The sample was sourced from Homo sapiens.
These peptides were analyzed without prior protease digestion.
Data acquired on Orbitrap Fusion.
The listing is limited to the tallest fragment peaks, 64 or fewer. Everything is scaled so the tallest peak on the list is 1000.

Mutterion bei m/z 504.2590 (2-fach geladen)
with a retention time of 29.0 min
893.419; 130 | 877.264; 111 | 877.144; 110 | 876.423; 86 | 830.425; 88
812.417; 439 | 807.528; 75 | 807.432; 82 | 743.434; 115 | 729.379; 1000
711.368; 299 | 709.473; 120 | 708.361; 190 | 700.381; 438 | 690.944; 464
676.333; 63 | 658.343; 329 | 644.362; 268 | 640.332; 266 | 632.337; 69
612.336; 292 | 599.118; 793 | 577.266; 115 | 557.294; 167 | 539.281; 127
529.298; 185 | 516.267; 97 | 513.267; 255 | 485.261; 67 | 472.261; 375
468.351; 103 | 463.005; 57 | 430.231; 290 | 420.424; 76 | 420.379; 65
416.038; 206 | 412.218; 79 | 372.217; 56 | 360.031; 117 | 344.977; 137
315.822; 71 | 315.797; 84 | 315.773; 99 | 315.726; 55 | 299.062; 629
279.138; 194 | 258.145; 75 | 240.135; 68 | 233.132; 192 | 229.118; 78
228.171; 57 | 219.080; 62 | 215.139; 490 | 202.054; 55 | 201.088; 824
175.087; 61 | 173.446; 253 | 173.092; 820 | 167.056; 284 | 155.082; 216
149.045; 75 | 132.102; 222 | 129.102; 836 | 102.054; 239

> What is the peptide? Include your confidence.
  AEVKETAM[Oxidation]I [99%]

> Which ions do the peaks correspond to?
102.054 imm(E)
132.102 y1+
173.092 a2+
201.088 b2+
215.139 y2-CH4SO+
279.138 y2+
430.231 KETA internal
472.261 prec-CH4SO++
516.267 y5-CH4SO+
529.298 a5+
539.281 b5-H2O+
557.294 b5+
640.332 b6-H2O+
644.362 y6-CH4SO+
658.343 b6+
708.361 y6+
711.368 b7-H2O+
729.379 b7+
743.434 y7-CH4SO+
807.432 y7+
812.417 b8-CH4SO+

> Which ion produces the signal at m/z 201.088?
m/z: 201.088 | Ion: b2+ | Description: the first 2 residues (AE), charge 1+

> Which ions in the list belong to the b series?
b2, b5, b6 and b7.

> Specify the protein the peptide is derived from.
Striatin (STRN, O43815), residues 211 to 219.

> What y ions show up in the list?
y1, y2, y6 and y7.